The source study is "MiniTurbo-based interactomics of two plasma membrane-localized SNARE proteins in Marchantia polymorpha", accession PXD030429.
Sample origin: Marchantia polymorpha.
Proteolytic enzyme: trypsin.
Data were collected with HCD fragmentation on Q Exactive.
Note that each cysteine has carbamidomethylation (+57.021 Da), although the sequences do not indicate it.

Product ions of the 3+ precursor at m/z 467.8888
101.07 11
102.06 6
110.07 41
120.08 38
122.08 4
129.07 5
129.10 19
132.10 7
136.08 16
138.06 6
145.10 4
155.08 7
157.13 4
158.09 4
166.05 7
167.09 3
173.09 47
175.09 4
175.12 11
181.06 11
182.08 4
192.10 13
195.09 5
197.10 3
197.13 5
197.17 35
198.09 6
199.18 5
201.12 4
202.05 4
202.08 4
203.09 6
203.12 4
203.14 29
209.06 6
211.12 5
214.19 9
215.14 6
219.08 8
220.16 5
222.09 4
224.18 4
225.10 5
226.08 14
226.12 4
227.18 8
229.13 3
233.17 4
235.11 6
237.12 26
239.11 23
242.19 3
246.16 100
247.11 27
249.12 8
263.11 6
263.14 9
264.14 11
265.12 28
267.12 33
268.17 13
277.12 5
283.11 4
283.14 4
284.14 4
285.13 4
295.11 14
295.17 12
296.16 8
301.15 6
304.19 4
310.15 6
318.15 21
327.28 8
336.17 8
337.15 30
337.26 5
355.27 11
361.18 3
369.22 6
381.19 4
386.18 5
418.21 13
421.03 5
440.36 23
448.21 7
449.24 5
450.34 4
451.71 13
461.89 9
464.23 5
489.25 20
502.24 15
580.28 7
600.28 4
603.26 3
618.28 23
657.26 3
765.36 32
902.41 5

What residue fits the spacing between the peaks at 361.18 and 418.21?
The gap is 57.03, which matches glycine (G), residue mass 57.02.

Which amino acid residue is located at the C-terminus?
R, arginine.

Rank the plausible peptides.
QNGVTHFEAGDAR
Posterior probability: 0.99

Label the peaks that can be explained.
y1 175.12, y2 246.16, y3 361.18, y4 418.21, y5 489.25, y6 618.28, y7 765.36, y8 902.41, y8^2+ 451.71, y9^2+ 502.24, y11^2+ 580.28, y1-NH3 158.09, y2-NH3 229.13, y6-H2O 600.28, b2-H2O 225.10, b2-NH3 226.08, b3-NH3 283.11, b4-H2O 381.19, b6-H2O^2+ 310.15, b8-H2O^2+ 448.21, a1 101.07, parent-H2O^3+ 461.89, int(THF) 386.18, immonium E 102.06, immonium H 110.07, immonium F 120.08

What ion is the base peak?
The peak at m/z 246.16 belongs to y2, i.e. the last 2 residues (AR), charge 1+.